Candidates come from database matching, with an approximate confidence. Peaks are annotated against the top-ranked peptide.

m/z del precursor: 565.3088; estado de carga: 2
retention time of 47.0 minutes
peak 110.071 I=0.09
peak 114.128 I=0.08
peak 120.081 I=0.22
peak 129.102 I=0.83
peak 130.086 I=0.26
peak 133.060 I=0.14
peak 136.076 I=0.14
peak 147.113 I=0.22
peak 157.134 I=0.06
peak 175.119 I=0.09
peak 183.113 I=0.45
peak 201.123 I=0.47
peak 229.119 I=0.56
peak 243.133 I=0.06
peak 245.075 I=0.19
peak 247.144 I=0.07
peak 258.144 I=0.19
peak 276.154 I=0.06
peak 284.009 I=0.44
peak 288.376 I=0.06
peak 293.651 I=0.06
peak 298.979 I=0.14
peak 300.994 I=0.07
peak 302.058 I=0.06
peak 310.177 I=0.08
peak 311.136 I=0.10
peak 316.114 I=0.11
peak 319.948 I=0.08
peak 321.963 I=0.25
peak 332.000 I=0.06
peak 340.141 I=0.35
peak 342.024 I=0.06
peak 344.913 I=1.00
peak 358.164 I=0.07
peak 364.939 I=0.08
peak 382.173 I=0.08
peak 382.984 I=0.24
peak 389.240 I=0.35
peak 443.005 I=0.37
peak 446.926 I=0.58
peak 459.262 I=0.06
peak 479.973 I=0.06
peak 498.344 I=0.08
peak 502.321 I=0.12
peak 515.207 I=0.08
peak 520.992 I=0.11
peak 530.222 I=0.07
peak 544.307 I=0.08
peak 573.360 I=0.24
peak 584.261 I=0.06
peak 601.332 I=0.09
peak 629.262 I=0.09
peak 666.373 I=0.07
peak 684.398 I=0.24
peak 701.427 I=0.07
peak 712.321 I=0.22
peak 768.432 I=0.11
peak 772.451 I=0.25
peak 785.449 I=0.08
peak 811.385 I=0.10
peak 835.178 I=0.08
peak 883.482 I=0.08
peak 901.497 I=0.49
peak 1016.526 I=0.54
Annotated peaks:
147.113 y1
276.154 y2
389.240 y3
502.321 y4
573.360 y5
701.427 y6
772.451 y7
901.497 y8
1016.526 y9
229.119 b2
358.164 b3
129.102 y1-H2O
130.086 y1-NH3
258.144 y2-H2O
684.398 y6-NH3
883.482 y8-H2O
201.123 a2
316.114 internal DEA
Likeliest peptide: IDEAQALLEK - 99%
PTMs: none | Monoisotopic mass: 1128.6027 Da | Explained intensity: 42% | Bond coverage: 9 of 9 | Taxon: Homo sapiens | Neutral mass: 1128.603 Da | Order not fixed by the main ion series: none

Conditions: The sample under study is from Homo sapiens. MS/MS fragmentation: HCD.